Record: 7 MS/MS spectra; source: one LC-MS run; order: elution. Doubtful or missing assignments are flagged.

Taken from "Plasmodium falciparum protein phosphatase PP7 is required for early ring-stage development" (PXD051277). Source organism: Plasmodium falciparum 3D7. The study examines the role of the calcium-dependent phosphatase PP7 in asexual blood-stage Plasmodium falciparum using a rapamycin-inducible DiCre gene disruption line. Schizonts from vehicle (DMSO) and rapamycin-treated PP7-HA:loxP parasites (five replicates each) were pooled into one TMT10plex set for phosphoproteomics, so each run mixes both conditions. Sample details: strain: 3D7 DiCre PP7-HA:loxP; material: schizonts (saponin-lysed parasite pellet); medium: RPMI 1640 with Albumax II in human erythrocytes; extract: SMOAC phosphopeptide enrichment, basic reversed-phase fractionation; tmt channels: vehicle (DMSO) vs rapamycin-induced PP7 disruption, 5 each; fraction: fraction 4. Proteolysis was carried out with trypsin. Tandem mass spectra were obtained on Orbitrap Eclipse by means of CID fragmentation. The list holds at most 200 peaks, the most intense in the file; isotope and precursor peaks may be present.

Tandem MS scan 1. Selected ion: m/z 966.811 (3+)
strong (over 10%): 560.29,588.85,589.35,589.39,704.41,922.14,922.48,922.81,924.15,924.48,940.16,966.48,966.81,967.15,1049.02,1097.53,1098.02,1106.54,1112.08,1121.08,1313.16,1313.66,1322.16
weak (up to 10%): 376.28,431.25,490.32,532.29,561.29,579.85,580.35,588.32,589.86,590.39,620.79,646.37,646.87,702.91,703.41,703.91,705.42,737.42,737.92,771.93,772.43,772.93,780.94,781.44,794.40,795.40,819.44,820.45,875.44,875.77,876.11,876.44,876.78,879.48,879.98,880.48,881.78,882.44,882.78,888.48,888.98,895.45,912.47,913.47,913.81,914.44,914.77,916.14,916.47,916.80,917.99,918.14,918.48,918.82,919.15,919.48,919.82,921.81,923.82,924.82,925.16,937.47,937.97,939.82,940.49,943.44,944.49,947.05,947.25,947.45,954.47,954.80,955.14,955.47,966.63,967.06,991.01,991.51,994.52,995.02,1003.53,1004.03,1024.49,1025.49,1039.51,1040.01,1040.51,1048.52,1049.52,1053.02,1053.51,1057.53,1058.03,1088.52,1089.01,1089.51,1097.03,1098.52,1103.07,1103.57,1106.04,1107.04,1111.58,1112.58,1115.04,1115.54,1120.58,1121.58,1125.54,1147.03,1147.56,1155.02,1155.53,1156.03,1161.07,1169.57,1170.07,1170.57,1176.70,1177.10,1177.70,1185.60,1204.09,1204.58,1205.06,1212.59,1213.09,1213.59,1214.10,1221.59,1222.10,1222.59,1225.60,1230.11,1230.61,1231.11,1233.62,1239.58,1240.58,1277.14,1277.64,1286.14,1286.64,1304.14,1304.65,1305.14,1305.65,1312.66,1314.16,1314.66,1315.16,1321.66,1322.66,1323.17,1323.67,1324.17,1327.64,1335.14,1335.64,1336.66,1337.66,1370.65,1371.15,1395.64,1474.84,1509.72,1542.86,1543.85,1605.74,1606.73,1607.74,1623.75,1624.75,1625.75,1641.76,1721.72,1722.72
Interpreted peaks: y1 +K[TMT6plex] 376.28, y2 +N 490.32, y3 +V 589.39, y4 +D 704.41, y5 +D 819.44, y6 +K[TMT6plex] 1176.70, y6 2+ 588.85, y7 2+ +D 646.37, y8 2+ +I 702.91, y12 2+ 937.47, y16 2+ 1169.57, b2 +[TMT6plex]-SN 431.25, b3 +E 560.29, b5 +PH 794.40, b6 +T 895.45, b7 +E 1024.49, b8 +T 1125.54, b9 +N 1239.58, b13 1721.72, b16 2+ +K[TMT6plex]DD 1155.02, y6-H2O 2+ 579.85, y9-H3PO4 2+ 737.42, y10-H3PO4 2+ 780.94, y12-H3PO4 2+ 888.48, y14-H3PO4 2+ 1003.53, y16-H3PO4 2+ 1120.58, y16-NH3 2+ 1161.07, b11-H3PO4 1395.64, b13-H3PO4 1623.75, b14-H3PO4 2+ 991.01, b15-H3PO4 2+ 1048.52, b16-H3PO4 2+ 1106.04, b18-H3PO4 2+ 1212.59, a3 532.29, parent 3+ 966.48, internal DK[TMT6plex]D 588.32, b3 iso1 561.29, y6-H2O 2+ iso1 580.35, y6 2+ iso1 589.35, y6 2+ iso2 589.86, y3 iso1 590.39, y7 2+ iso1 646.87, y8 2+ iso1 703.41, y8 2+ iso2 703.91, y4 iso1 705.42, y9-H3PO4 2+ iso1 737.92, y10-H3PO4 2+ iso1 781.44, b5 iso1 795.40, y5 iso1 820.45, y12-H3PO4 2+ iso1 888.98, y12 2+ iso1 937.97, parent 3+ iso1 966.81, parent 3+ iso2 967.15, b14-H3PO4 2+ iso1 991.51, y14-H3PO4 2+ iso1 1004.03, b7 iso1 1025.49, b15-H3PO4 2+ iso1 1049.02, b15-H3PO4 2+ iso2 1049.52, b16-H3PO4 2+ iso1 1106.54, b16-H3PO4 2+ iso2 1107.04, y16-H3PO4 2+ iso1 1121.08, y16-H3PO4 2+ iso2 1121.58, b16 2+ iso1 1155.53, b16 2+ iso2 1156.03, y16 2+ iso1 1170.07, y16 2+ iso2 1170.57, y6 iso1 1177.70, b18-H3PO4 2+ iso1 1213.09, b18-H3PO4 2+ iso2 1213.59, b18-H3PO4 2+ iso3 1214.10, b9 iso1 1240.58, b13-H3PO4 iso1 1624.75, b13-H3PO4 iso2 1625.75, b13 iso1 1722.72
Candidates, best first:
1) [TMT6plex]-SNEPHTETNSS[Phospho]IDK[TMT6plex]DDVNK[TMT6plex] selected as M+1: 90%
2) [TMT6plex]-SNEPHTETNS[Phospho]SIDK[TMT6plex]DDVNK[TMT6plex] selected as M+1: 5%
Too few site-determining ions to place the modification firmly.
Organism: Plasmodium falciparum

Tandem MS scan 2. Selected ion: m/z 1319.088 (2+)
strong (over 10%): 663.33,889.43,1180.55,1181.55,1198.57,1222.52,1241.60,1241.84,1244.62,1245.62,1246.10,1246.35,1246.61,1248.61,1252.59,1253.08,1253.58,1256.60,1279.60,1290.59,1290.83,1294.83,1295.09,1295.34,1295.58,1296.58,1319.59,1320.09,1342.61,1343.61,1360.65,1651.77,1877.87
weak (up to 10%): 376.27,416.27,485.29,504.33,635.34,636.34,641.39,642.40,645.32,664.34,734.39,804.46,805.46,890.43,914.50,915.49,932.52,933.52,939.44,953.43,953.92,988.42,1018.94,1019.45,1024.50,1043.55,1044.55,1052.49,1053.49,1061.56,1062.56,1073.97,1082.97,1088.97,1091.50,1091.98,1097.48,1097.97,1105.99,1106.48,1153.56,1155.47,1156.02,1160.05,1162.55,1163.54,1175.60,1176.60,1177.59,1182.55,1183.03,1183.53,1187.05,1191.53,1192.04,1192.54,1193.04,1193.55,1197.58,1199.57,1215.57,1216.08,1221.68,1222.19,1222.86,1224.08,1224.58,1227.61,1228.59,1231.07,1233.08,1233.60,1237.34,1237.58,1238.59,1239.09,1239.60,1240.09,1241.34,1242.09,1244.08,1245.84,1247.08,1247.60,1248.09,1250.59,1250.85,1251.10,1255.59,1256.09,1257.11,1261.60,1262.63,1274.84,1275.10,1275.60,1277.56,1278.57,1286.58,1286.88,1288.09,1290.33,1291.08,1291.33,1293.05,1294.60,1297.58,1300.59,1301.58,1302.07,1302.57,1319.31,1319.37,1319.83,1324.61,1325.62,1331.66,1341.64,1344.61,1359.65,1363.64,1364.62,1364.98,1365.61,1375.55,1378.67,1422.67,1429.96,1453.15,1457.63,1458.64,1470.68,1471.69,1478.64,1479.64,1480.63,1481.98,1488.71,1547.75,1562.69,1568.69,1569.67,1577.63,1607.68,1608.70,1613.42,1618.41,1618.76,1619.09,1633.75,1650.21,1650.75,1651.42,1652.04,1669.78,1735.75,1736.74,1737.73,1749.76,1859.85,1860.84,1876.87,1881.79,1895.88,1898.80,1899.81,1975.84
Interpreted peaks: y1 +K[TMT6plex] 376.27, y2 +Q 504.33, y3 +H 641.39, y4 +Y 804.46, y5 +Q 932.52, y6 +E 1061.56, y7 +N 1175.60, y9 +N[Deamidated]S[Phospho] 1457.63, b2 +[TMT6plex]-VS 416.27, b4 +SC[Carbamidomethyl] 663.33, b6 +PE 889.43, b7 +Y 1052.49, b8 +Q 1180.55, y5-NH3 915.49, y6-H2O 1043.55, y8-H3PO4 1244.62, y9-H3PO4 1359.65, y13-H3PO4 1876.87, y16-H3PO4 2+ 1105.99, b3-H2O 485.29, b4-H2O 645.32, b8-H2O 1162.55, b9-H2O 1277.56, b11-H3PO4 1478.64, b12-H3PO4 1607.68, b13-H3PO4 1735.75, b14-H3PO4 1898.80, a4 635.34, a7 1024.50, a4 iso1 636.34, y3 iso1 642.40, b4 iso1 664.34, y4 iso1 805.46, b6 iso1 890.43, y5 iso1 933.52, y6-H2O iso1 1044.55, b7 iso1 1053.49, y6 iso1 1062.56, y7 iso1 1176.60, y7 iso2 1177.59, b8 iso1 1181.55, y8-H3PO4 iso1 1245.62, b9-H2O iso1 1278.57, y9-H3PO4 iso1 1360.65, y9 iso1 1458.64, b11-H3PO4 iso1 1479.64, b11-H3PO4 iso2 1480.63, b12-H3PO4 iso1 1608.70
Candidates, best first:
1) [TMT6plex]-VSSC[Carbamidomethyl]PEYQN[Deamidated]S[Phospho]NEQYHQK[TMT6plex]: 90%
Organism: Plasmodium falciparum

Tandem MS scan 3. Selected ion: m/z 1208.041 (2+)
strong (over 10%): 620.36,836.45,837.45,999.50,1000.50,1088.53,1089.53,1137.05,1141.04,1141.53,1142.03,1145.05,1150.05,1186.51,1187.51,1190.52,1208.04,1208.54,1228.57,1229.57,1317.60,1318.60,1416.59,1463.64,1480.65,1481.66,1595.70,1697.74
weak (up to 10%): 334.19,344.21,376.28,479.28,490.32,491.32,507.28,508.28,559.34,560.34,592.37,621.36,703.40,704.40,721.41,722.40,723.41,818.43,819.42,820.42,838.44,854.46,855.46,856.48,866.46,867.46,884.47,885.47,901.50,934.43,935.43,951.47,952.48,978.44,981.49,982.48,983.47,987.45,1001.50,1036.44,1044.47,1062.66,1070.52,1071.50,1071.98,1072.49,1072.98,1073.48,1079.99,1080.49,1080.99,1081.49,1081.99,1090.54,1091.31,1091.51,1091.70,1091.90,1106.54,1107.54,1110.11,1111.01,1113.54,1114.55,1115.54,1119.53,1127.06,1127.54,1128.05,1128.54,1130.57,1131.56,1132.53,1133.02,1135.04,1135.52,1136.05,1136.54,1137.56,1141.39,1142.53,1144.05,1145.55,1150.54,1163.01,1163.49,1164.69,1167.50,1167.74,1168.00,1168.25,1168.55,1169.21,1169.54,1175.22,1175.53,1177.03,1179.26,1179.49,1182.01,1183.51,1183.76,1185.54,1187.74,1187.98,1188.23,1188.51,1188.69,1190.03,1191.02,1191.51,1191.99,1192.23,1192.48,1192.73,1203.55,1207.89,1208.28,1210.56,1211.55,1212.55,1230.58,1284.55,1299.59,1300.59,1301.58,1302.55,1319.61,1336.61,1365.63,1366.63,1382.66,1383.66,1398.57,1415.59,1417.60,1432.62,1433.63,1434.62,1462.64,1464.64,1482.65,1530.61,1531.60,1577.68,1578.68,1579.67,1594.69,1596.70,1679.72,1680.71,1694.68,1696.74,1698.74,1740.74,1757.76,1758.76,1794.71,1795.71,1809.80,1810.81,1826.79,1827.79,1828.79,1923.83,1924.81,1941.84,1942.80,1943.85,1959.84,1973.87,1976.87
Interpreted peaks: y1 +K[TMT6plex] 376.28, y2 +N 490.32, y5 +NYS[Phospho] 934.43, y7 +HD 1186.51, y9 +ND 1415.59, y10 +D 1530.61, y12 +TY 1794.71, b1 +[TMT6plex]-N 344.21, b2 +Y 507.28, b3 +I 620.36, b4 +T 721.41, b5 +Y 884.47, b6 +D 999.50, b7 +N 1113.54, b8 +D 1228.57, b9 +H 1365.63, b10 +D 1480.65, b11 +N 1594.69, b12 +Y 1757.76, y3-H3PO4 559.34, y4-H3PO4 722.40, y5-H3PO4 836.45, y6-H3PO4 951.47, y7-H3PO4 1088.53, y9-H3PO4 1317.60, y10-H3PO4 1432.62, y11-H3PO4 1595.70, y12-H3PO4 1696.74, b4-H2O 703.40, b5-H2O 866.46, b6-H2O 981.49, b6-NH3 982.48, b8-H2O 1210.56, b8-NH3 1211.55, b10-H2O 1462.64, b11-NH3 1577.68, b12-NH3 1740.74, b13-H3PO4 1826.79, a2 479.28, a3 592.37, a5 856.48, y2 iso1 491.32, b2 iso1 508.28, y3-H3PO4 iso1 560.34, b3 iso1 621.36, b4-H2O iso1 704.40, y4-H3PO4 iso1 723.41, y5-H3PO4 iso1 837.45, b5-H2O iso1 867.46, b5 iso1 885.47, y5 iso1 935.43, y6-H3PO4 iso1 952.48, b6 iso1 1000.50, b6 iso2 1001.50, y7-H3PO4 iso1 1089.53, y7-H3PO4 iso2 1090.54, b7 iso1 1114.55, b7 iso2 1115.54, y7 iso1 1187.51, b8-NH3 iso1 1212.55, b8 iso1 1229.57, b8 iso2 1230.58, y9-H3PO4 iso1 1318.60, y9-H3PO4 iso2 1319.61, b9 iso1 1366.63, y9 iso1 1416.59, y9 iso2 1417.60, y10-H3PO4 iso1 1433.63, b10-H2O iso1 1463.64, b10-H2O iso2 1464.64, b10 iso1 1481.66, b10 iso2 1482.65, y10 iso1 1531.60, b11-NH3 iso1 1578.68, b11-NH3 iso2 1579.67, y11-H3PO4 iso1 1596.70, y12-H3PO4 iso1 1697.74, y12-H3PO4 iso2 1698.74, b12 iso1 1758.76, y12 iso1 1795.71, b13-H3PO4 iso1 1827.79, b13-H3PO4 iso2 1828.79
Candidates, best first:
1) [TMT6plex]-NYITYDNDHDNYS[Phospho]NK[TMT6plex] selected as M+1: 99%
Organism: Plasmodium falciparum

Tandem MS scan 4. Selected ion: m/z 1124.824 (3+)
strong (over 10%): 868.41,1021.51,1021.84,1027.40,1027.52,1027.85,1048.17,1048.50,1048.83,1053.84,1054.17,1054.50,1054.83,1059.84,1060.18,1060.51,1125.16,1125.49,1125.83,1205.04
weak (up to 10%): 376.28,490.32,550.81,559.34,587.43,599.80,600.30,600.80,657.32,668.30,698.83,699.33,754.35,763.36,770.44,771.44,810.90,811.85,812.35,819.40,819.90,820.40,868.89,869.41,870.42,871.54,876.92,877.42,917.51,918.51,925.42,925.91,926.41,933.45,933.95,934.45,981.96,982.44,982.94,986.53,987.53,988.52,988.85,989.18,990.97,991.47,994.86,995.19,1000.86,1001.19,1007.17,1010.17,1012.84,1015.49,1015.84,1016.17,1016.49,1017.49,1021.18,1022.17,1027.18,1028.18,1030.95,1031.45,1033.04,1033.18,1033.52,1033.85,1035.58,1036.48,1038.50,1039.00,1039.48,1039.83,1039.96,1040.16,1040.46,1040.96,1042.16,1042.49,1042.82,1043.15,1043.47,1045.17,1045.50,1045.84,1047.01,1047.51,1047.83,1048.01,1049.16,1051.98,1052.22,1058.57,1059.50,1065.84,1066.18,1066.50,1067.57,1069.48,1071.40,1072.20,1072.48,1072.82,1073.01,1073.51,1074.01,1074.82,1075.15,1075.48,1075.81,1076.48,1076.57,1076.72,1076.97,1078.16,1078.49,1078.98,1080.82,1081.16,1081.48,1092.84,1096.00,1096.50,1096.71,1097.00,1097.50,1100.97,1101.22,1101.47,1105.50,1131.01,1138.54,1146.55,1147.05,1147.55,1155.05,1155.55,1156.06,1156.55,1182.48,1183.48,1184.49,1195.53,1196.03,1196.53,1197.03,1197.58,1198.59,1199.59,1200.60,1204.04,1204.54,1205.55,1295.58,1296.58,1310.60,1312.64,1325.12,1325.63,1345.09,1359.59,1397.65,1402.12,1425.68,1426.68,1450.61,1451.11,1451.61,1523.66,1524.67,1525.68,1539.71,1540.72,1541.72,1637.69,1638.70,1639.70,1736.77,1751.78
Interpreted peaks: y1 +K[TMT6plex] 376.28, y2 +N 490.32, y3 +S[Phospho] 657.32, y5 +PN 868.41, y6 +F 1015.49, y7 +S[Phospho] 1182.48, y8 +L 1295.58, y10 +NN 1523.66, y11 +N 1637.69, b1 +[TMT6plex]-K[TMT6plex] 587.43, b6 1198.59, b6 2+ 599.80, b9 2+ +S[Phospho]EQ 811.85, b11 2+ +IN 925.42, b12 2+ +N 982.44, b14 2+ +NL 1096.00, y3-H3PO4 559.34, y5-H3PO4 770.44, y6-H3PO4 917.51, y8-H3PO4 1197.58, y10-H3PO4 1425.68, y11-H3PO4 1539.71, b4-H3PO4 871.54, b6-H3PO4 2+ 550.81, b8-H3PO4 2+ 698.83, b10-H3PO4 2+ 819.40, b12-H3PO4 2+ 933.45, b13-NH3 2+ 1030.95, b14-H3PO4 2+ 1047.01, b16-H3PO4 2+ 1204.04, b6 2+ iso1 600.30, b6 2+ iso2 600.80, y5-H3PO4 iso1 771.44, b9 2+ iso1 812.35, b10-H3PO4 2+ iso1 819.90, b10-H3PO4 2+ iso2 820.40, y5 iso1 869.41, y5 iso2 870.42, y6-H3PO4 iso1 918.51, b11 2+ iso1 925.91, b11 2+ iso2 926.41, b12-H3PO4 2+ iso1 933.95, b12-H3PO4 2+ iso2 934.45, b12 2+ iso1 982.94, y6 iso1 1016.49, y6 iso2 1017.49, b13-NH3 2+ iso1 1031.45, y7 iso1 1183.48, y7 iso2 1184.49, b6 iso1 1199.59, b6 iso2 1200.60, y8 iso1 1296.58, y10-H3PO4 iso1 1426.68, y11 iso1 1638.70, y11 iso2 1639.70
Candidates, best first:
1) [TMT6plex]-K[TMT6plex]NTS[Phospho]NDS[Phospho]EQINNNLS[Phospho]FPNS[Phospho]NK[TMT6plex]: 60%
2) [TMT6plex]-K[TMT6plex]NT[Phospho]SNDS[Phospho]EQINNNLS[Phospho]FPNS[Phospho]NK[TMT6plex]: 30%
Too few site-determining ions to place the modification firmly.
Organism: Plasmodium falciparum

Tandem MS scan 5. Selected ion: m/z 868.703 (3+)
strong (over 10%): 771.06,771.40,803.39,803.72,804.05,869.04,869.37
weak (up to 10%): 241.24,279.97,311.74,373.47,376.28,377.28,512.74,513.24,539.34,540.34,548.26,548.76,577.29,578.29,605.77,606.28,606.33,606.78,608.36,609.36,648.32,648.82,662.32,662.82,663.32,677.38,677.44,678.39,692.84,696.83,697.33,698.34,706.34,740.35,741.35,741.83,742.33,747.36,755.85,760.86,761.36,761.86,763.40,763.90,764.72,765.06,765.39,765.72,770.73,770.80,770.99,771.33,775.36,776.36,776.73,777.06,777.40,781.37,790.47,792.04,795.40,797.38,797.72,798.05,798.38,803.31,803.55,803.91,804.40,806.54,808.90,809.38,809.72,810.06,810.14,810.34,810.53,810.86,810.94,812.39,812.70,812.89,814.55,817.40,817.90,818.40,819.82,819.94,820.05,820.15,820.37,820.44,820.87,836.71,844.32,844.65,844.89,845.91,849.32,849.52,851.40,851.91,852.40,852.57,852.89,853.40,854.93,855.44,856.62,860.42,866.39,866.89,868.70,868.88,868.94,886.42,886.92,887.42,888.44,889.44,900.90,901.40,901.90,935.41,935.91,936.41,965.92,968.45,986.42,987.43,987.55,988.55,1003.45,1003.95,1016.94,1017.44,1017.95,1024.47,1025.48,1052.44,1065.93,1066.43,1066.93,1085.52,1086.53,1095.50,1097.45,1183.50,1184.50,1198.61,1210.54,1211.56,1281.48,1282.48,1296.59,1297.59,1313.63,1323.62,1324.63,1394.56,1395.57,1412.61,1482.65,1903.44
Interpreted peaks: y1 +K[TMT6plex] 376.28, y2 +Y 539.34, y3 +S[Phospho] 706.34, y5 +IS[Phospho] 986.42, y7 +S[Phospho]Q 1281.48, y8 +I 1394.56, b3 +[TMT6plex]-SME 577.29, b4 +Y 740.35, b5 +F 887.42, b6 +H 1024.47, b6 2+ 512.74, b7 2+ +A 548.26, b8 +D 1210.54, b8 2+ 605.77, b9 +I 1323.62, b9 2+ 662.32, b12 2+ +S[Phospho]QI 866.39, y3-H3PO4 608.36, y4-H3PO4 775.36, y5-H3PO4 888.44, y6-NH3 1097.45, y7-H3PO4 1183.50, y8-H3PO4 1296.59, y10-H3PO4 1482.65, y10-H3PO4 2+ 741.83, b10-H3PO4 2+ 696.83, b11-H3PO4 2+ 760.86, b12-H3PO4 2+ 817.40, b13-H3PO4 2+ 900.90, b15-H3PO4 2+ 1065.93, parent 3+ 868.70, y1 iso1 377.28, b6 2+ iso1 513.24, y2 iso1 540.34, b7 2+ iso1 548.76, b3 iso1 578.29, b8 2+ iso1 606.28, b8 2+ iso2 606.78, y3-H3PO4 iso1 609.36, b9 2+ iso1 662.82, b9 2+ iso2 663.32, b10-H3PO4 2+ iso1 697.33, b4 iso1 741.35, y10-H3PO4 2+ iso1 742.33, b11-H3PO4 2+ iso1 761.36, b11-H3PO4 2+ iso2 761.86, y4-H3PO4 iso1 776.36, b12-H3PO4 2+ iso1 817.90, b12-H3PO4 2+ iso2 818.40, b12 2+ iso1 866.89, y5-H3PO4 iso1 889.44, b13-H3PO4 2+ iso1 901.40, b13-H3PO4 2+ iso2 901.90, y5 iso1 987.43, b6 iso1 1025.48, b15-H3PO4 2+ iso1 1066.43, b15-H3PO4 2+ iso2 1066.93, y7-H3PO4 iso1 1184.50, y7 iso1 1282.48, y8-H3PO4 iso1 1297.59, b9 iso1 1324.63, y8 iso1 1395.57
Candidates, best first:
1) [TMT6plex]-SMEYFHADIS[Phospho]QIS[Phospho]S[Phospho]YK[TMT6plex]: 95%
Organism: Plasmodium falciparum

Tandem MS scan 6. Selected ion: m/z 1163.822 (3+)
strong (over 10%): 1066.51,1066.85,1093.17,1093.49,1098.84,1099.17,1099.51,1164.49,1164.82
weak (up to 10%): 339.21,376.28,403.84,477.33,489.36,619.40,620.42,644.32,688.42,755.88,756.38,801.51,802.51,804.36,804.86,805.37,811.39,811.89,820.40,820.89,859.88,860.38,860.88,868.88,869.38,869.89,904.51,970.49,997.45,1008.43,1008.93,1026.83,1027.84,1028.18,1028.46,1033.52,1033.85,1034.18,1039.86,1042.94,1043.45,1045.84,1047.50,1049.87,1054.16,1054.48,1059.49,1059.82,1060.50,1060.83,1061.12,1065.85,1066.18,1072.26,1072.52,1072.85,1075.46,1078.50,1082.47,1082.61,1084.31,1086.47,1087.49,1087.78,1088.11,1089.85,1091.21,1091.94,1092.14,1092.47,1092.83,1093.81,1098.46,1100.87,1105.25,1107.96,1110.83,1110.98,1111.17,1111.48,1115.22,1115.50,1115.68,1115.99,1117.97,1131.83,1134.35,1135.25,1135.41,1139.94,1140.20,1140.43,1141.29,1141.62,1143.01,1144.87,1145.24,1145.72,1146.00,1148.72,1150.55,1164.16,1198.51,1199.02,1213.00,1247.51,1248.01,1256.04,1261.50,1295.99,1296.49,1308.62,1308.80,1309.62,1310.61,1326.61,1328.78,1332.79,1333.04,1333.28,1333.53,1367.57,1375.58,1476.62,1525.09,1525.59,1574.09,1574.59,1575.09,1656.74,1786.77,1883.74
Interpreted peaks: y2 +K[TMT6plex]T 477.33, y3 +S[Phospho] 644.32, y11 2+ 804.36, y12 2+ +E 868.88, y18 2+ 1295.99, b3 +[TMT6plex]-LLY 619.40, b8 1308.62, y12-H2O 2+ 859.88, b4-H3PO4 688.42, b5-H3PO4 801.51, b5-H3PO4 iso1 802.51, y18 2+ iso1 1296.49, b8 iso1 1309.62, b8 iso2 1310.61
Candidates, best first:
1) [TMT6plex]-LLYS[Phospho]IS[Phospho]LES[Phospho]YDEPEHNEELDS[Phospho]K[TMT6plex]T: 60%
2) [TMT6plex]-LLYS[Phospho]IS[Phospho]LESY[Phospho]DEPEHNEELDS[Phospho]K[TMT6plex]T: 15%
Too few site-determining ions to place the modification firmly.

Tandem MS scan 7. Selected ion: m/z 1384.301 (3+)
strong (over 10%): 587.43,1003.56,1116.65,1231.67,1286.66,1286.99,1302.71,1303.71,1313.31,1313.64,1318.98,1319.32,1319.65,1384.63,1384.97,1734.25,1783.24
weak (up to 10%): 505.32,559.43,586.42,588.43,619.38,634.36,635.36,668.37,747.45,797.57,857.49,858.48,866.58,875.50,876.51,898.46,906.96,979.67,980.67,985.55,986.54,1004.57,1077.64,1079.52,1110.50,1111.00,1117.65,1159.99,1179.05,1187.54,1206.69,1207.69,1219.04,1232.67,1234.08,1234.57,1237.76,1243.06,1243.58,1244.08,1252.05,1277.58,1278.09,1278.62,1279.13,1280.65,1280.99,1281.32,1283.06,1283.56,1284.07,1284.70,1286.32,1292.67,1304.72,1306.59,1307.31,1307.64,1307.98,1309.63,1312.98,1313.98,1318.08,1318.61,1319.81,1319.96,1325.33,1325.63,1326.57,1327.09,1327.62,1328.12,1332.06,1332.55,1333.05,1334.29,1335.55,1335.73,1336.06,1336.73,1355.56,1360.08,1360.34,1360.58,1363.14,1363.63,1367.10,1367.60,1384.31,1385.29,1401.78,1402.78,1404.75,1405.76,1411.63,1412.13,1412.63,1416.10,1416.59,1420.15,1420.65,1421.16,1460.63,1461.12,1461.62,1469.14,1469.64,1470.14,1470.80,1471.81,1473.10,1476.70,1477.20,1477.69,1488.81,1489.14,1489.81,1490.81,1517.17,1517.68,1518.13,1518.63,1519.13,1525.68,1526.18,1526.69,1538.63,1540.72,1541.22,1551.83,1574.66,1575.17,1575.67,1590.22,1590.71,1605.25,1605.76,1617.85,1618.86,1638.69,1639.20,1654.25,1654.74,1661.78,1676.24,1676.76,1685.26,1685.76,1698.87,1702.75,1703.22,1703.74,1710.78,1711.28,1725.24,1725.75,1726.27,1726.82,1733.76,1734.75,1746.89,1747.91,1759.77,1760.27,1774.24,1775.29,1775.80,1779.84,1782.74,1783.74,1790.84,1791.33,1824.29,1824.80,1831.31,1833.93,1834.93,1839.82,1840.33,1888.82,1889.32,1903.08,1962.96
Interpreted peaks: y2 +EK[TMT6plex] 505.32, y3 +E 634.36, y4 +L 747.45, y5 +Q 875.50, y6 +Q 1003.56, y7 +I 1116.65, y8 +D 1231.67, y9 +A 1302.71, y10 +V 1401.78, y11 +S 1488.81, y12 +E 1617.85, y13 +E 1746.89, y14 +S 1833.93, y15 +E 1962.96, y22 2+ 1473.10, y27 2+ 1782.74, b1 +[TMT6plex]-K[TMT6plex] 587.43, b3 +PL 797.57, b5 +S[Phospho]I 1077.64, b6 +E 1206.69, b7 +E 1335.73, b7 2+ 668.37, b17 2+ 1332.06, b20 2+ +SVA 1460.63, b21 2+ +D 1518.13, b23 2+ +IQ 1638.69, y5-H2O 857.49, y5-NH3 858.48, y6-H2O 985.55, y6-NH3 986.54, y9-H2O 1284.70, y11-H2O 1470.80, y27-H3PO4 2+ 1733.76, y27-NH3 2+ 1774.24, b4-H3PO4 866.58, b5-H3PO4 979.67, b7-H3PO4 1237.76, b7-H3PO4 2+ 619.38, b8-H3PO4 1404.75, b9-H3PO4 1551.83, b14-H3PO4 2+ 1110.50, b17-H3PO4 2+ 1283.06, b18-H3PO4 2+ 1326.57, b19-H2O 2+ 1416.10, b20-H3PO4 2+ 1411.63, b21-H3PO4 2+ 1469.14, b22-H3PO4 2+ 1525.68, a1 559.43, parent 3+ 1384.31, b1 iso1 588.43, y3 iso1 635.36, y5 iso1 876.51, b5-H3PO4 iso1 980.67, y6 iso1 1004.57, b14-H3PO4 2+ iso1 1111.00, y7 iso1 1117.65, b6 iso1 1207.69, y8 iso1 1232.67, b17-H3PO4 2+ iso1 1283.56, b17-H3PO4 2+ iso2 1284.07, y9 iso1 1303.71, y9 iso2 1304.72, b17 2+ iso1 1332.55, b17 2+ iso2 1333.05, b7 iso1 1336.73, y10 iso1 1402.78, b8-H3PO4 iso1 1405.76, b20-H3PO4 2+ iso1 1412.13, b20-H3PO4 2+ iso2 1412.63, b19-H2O 2+ iso1 1416.59, b20 2+ iso1 1461.12, b20 2+ iso2 1461.62, b21-H3PO4 2+ iso1 1469.64, b21-H3PO4 2+ iso2 1470.14, y11-H2O iso1 1471.81, y11 iso1 1489.81, y11 iso2 1490.81, b21 2+ iso1 1518.63, b21 2+ iso2 1519.13, b22-H3PO4 2+ iso1 1526.18, b22-H3PO4 2+ iso2 1526.69, y12 iso1 1618.86, b23 2+ iso1 1639.20, y27-H3PO4 2+ iso1 1734.25, y27-H3PO4 2+ iso2 1734.75, y13 iso1 1747.91, y14 iso1 1834.93
Candidates, best first:
1) [TMT6plex]-K[TMT6plex]PLS[Phospho]IEES[Phospho]FENS[Phospho]EESEESVADIQQLEEK[TMT6plex]: 90%
Organism: Plasmodium falciparum